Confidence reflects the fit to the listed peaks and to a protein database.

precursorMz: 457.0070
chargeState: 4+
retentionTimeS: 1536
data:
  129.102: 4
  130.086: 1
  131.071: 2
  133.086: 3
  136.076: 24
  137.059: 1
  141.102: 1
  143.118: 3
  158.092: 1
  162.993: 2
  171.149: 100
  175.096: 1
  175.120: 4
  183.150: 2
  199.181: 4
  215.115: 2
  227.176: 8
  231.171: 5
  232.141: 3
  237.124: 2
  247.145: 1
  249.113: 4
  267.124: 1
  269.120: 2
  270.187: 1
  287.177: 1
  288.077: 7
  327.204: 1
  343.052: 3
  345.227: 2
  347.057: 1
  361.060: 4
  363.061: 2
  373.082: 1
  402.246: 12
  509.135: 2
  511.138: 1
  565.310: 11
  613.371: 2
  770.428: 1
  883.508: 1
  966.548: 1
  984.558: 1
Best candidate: EKRADIGLTYIYGIGR
P(correct): 99%
Molecular formula: C82H133N23O24
Calculated mass: 1823.9894 Da
From protein: Small ribosomal subunit protein uS13 (rpsM, A0A0K2G9N0)
Precursor neutral mass: 1823.999 Da
Order taken from the database: E1-G7, Y10-I11
Marked peaks: 175.12 y1 +R, 232.14 y2 +G, 345.23 y3 +I, 402.25 y4 +G, 565.31 y5 +Y, 770.43 b7, 883.51 b8 +L, 984.56 b9 +T, 158.09 y1-NH3, 215.12 y2-NH3, 966.55 b9-H2O, 136.08 imm(Y)

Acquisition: Taxonomy: Nitrospira moscoviensis. Recorded for this sample: strain: M-1; genome: NZ_CP011801.1; material: cells; medium: NOB mineral salts medium with nitrite; setting: membrane bioreactor, steady state; extract: membrane protein fraction (DDM solubilised). Protein digestion was performed with trypsin. Acquisition instrument: Q Exactive.